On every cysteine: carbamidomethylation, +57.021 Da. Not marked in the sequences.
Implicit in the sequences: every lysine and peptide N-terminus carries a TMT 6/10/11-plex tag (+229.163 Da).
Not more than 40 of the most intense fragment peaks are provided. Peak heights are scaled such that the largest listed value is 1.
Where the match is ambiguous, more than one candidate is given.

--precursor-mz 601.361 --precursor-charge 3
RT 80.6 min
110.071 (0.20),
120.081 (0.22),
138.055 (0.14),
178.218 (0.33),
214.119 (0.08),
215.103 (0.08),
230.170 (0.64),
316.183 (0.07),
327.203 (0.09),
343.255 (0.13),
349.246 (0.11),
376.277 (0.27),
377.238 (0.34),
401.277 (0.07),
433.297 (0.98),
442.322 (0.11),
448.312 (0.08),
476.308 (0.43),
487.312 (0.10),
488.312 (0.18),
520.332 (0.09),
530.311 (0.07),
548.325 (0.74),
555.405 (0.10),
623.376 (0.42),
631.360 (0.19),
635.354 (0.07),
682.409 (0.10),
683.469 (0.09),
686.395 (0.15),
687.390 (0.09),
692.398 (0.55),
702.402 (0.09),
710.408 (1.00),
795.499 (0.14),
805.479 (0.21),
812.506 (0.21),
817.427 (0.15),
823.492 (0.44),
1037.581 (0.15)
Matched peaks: [(433.297, "y2"), (548.325, "y3"), (230.170, "intact tag"), (376.277, "y1"), (812.506, "b5"), (343.255, "b1"), (442.322, "b2"), (555.405, "b3"), (683.469, "b4"), (635.354, "y4"), (530.311, "y3-H2O")]
Candidate: LVLQEILESDGK
Confidence: 99%
Close rivals: none in contention
Mods: only the fixed ones | Theoretical neutral mass: 1801.0603 Da | Intensity explained: 35% | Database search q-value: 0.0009 | Protein match: PDZ and LIM domain protein 1 (Pdlim1, O70400) | Protein's organism: Mus musculus | Precursor neutral mass: 1801.061 Da | Residues whose order the peaks leave open: I6-E8

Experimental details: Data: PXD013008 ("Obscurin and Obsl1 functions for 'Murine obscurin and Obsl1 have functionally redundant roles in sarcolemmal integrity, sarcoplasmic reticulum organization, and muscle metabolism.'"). This sample is of Mus musculus origin. Recorded for this sample: run type: fraction series; material: soleus muscle. Protease for the digest: trypsin. Measured on LTQ Orbitrap Elite (HCD).